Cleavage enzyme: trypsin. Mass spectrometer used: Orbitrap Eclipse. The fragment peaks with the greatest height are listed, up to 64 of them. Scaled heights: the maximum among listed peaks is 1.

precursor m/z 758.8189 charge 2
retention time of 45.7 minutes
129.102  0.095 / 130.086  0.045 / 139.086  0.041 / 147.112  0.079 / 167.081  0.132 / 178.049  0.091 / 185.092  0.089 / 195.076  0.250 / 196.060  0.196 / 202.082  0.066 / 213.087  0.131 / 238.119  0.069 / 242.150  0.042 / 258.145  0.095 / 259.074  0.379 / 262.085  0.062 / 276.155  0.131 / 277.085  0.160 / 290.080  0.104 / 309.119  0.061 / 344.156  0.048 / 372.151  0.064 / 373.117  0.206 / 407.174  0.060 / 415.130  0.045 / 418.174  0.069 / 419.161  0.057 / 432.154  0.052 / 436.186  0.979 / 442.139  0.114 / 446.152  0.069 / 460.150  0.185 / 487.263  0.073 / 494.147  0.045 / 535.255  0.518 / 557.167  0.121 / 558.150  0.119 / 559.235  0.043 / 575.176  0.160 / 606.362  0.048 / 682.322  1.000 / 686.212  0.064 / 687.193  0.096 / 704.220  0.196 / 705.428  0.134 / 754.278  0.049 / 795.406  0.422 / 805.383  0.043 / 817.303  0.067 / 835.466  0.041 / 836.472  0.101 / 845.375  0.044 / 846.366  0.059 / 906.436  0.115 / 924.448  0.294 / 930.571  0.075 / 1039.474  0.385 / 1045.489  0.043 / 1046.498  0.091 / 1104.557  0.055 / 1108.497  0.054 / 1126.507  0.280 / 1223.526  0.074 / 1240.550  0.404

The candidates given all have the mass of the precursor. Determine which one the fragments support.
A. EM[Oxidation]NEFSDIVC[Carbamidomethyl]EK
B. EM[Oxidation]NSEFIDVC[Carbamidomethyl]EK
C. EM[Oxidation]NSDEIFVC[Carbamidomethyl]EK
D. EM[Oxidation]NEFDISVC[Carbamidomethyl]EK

Option: C; peptide: EM[Oxidation]NSDEIFVC[Carbamidomethyl]EK. The number of matched b and y ions is 8 for A, 9 for B, 11 for C and 7 for D.

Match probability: 0.99
Annotation: 682.322 -> y5; 436.186 -> y3; 535.255 -> y4; 795.406 -> y6; 1240.550 -> y10; 1039.474 -> y8; 259.074 -> b2-H2O; 924.448 -> y7; 1126.507 -> y9; 373.117 -> b3-H2O; 704.220 -> b6-H2O; 460.150 -> b4-H2O; 277.085 -> b2; 575.176 -> b5-H2O; 213.087 -> b2-CH4SO; 276.155 -> y2; 906.436 -> y7-H2O; 290.080 -> internal C[Carbamidomethyl]E; 129.102 -> y1-H2O; 258.145 -> y2-H2O; 147.112 -> y1; 1223.526 -> y10-NH3; 418.174 -> y3-H2O; 446.152 -> internal NSDE; 817.303 -> b7-H2O; 202.082 -> internal NS; 262.085 -> internal M[Oxidation]N; 407.174 -> internal FVC[Carbamidomethyl]; 419.161 -> y3-NH3; 1108.497 -> y9-H2O; 130.086 -> y1-NH3